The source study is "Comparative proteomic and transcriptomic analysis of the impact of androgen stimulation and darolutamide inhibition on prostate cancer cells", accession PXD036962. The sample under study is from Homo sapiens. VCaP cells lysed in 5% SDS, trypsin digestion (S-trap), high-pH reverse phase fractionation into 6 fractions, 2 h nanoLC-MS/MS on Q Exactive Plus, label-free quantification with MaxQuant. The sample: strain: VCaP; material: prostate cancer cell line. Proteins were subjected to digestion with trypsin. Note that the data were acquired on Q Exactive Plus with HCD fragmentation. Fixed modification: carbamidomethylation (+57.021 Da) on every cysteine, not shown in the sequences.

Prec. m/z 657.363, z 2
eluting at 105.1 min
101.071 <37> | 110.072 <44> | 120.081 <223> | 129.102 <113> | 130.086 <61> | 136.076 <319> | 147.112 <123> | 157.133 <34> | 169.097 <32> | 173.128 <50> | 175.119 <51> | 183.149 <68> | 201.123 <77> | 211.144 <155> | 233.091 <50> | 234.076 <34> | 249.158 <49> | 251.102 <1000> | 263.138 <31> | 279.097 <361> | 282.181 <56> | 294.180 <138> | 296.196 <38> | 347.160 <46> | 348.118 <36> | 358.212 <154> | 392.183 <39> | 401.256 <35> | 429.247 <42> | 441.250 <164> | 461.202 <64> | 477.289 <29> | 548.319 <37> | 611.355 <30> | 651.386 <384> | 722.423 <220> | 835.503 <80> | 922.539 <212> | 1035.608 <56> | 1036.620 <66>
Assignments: y1 = 147.112, y2 = 294.180, y3 = 441.250, y5 = 651.386, y6 = 722.423, y7 = 835.503, y8 = 922.539, b2 = 279.097, b3 = 392.183, y1-H2O = 129.102, y1-NH3 = 130.086, b4-H2O = 461.202, a2 = 251.102, int(AP) = 169.097, int(LS-CO) = 173.128, int(PL-CO) = 183.149, int(LS) = 201.123, int(PL) = 211.144, int(LAP) = 282.181, int(PLF) = 358.212, int(APLF) = 429.247, immonium F = 120.081, immonium Y = 136.076
Match: N[Deamidated]YLSLAPLFFK (confidence 0.98)
Formula: C66H96N12O16; Share of listed intensity explained: 85%; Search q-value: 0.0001; Protein: AP-3 complex subunit delta-1 (AP3D1, O14617); Position in protein: 217-227; Species: Homo sapiens; Residues whose order the peaks leave open: N1-Y2, P7-L8